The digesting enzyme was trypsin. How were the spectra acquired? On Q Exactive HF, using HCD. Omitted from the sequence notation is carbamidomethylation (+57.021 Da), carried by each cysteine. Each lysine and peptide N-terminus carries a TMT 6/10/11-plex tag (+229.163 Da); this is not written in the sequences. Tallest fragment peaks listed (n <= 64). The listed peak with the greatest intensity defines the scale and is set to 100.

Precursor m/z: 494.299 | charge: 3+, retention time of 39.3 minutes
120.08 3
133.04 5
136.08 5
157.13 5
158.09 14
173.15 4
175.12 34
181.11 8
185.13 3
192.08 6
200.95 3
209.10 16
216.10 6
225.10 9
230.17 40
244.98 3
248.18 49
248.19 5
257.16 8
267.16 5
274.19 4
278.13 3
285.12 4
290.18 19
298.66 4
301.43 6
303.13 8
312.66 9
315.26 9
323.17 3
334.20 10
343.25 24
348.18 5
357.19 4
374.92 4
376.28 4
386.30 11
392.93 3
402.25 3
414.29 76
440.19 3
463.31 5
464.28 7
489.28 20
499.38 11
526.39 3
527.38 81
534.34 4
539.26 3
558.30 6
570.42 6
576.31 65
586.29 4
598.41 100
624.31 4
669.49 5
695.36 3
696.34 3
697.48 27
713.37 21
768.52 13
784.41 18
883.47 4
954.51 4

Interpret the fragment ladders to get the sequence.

The neutral mass calculated from the precursor m/z 494.299 and charge 3+ is 1479.875 Da.

Starting from water plus a proton (19.018), the y series reads from the C-terminus:
y1 175.12: +156.10 = R
y2 274.19: +99.07 = V
y3 402.25: +128.06 = Q
y4 489.28: +87.03 = S
y5 576.31: +87.03 = S
y6 713.37: +137.06 = H
y7 784.41: +71.04 = A
y8 883.47: +99.06 = V
y9 954.51: +71.04 = A
Final y -> MH+: 526.37 = an unresolved gap

Here is the b series, read from the N-terminus and starting from a proton (1.007):
b1 343.25: +342.24 = L/I with the terminal +229.16
b2 414.29: +71.04 = A
b3 527.38: +113.09 = L/I
b4 598.41: +71.03 = A
b5 697.48: +99.07 = V
b6 768.52: +71.04 = A

The peptide matched here is LAIAVAHSSQVR; its mass is calculated as 1479.872 Da. The mass differences alone cannot distinguish L from I.

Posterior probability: 99%
Fragment assignments: 598.41 b4; 527.38 b3; 414.29 b2; 576.31 y5; 230.17 cleaved tag; 175.12 y1; 697.48 b5; 343.25 b1; 713.37 y6; 489.28 y4; 784.41 y7; 209.10 internal AH; 158.09 y1-NH3; 768.52 b6; 386.30 a2; 499.38 a3; 315.26 a1; 225.10 internal HS; 257.16 y2-NH3; 181.11 internal AH-CO; 303.13 internal SSQ; 570.42 a4; 216.10 internal SQ; 558.30 y5-H2O; 348.18 y6-H2O(2+); 157.13 internal AI-CO; 669.49 a5; 954.51 y9; 883.47 y8; 285.12 internal SSQ-H2O; 274.19 y2; 357.19 y6(2+); 440.19 internal HSSQ; 695.36 y6-H2O; 185.13 internal AI; 402.25 y3; 696.34 y6-NH3